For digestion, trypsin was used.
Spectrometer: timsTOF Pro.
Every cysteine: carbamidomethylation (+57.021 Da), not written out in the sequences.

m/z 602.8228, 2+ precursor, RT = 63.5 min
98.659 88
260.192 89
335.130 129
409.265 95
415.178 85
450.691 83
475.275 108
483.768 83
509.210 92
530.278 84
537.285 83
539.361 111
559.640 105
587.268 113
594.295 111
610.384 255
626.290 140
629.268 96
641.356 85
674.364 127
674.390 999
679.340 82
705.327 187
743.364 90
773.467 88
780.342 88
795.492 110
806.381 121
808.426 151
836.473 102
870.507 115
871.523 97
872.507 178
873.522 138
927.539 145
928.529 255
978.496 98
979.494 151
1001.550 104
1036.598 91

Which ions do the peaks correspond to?
- y6, 674.390
- y9, 927.539
- b3, 335.130
- y8, 870.507
- y2, 260.192
- y7, 773.467
- y10-NH3²⁺, 537.285

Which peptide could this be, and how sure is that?
NYGPVPM(+15.99)GLIK
Assignment confidence: 0.99